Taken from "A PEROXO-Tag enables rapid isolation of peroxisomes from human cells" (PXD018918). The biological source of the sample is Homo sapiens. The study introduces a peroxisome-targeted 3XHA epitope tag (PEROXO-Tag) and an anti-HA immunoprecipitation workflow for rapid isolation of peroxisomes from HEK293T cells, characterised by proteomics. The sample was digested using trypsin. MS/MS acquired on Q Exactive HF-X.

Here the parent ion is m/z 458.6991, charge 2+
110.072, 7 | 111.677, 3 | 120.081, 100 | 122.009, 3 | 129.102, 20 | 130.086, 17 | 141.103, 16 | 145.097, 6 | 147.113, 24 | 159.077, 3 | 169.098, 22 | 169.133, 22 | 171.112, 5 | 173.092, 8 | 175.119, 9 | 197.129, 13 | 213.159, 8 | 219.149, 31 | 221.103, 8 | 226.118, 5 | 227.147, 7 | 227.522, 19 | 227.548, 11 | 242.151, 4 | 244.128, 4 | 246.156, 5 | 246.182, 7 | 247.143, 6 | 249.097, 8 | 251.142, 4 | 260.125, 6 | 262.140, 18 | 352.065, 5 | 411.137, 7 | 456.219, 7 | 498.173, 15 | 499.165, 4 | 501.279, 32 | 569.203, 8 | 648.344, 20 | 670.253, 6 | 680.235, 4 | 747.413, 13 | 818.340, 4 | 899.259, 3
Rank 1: VFTASC[+45.9877]DK (0.99)
Elemental formula: C38H61N9O13S2
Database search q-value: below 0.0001
Neutral mass: 915.384 Da
Fragment assignments: 147.113 (y(1) +K) | 262.140 (y(2) +D) | 411.137 (y(3) +C[+45.9877]) | 498.173 (y(4) +S) | 569.203 (y(5) +A) | 670.253 (y(6) +T) | 247.143 (b(2) +VF) | 129.102 (y(1)-H2O) | 130.086 (y(1)-NH3) | 244.128 (y(2)-H2O) | 219.149 (a(2)) | 145.097 (internal TA-CO) | 159.077 (internal AS) | 173.092 (internal TA) | 260.125 (internal TAS) | 352.065 (internal SC[+45.9877]D) | 120.081 (imm(F))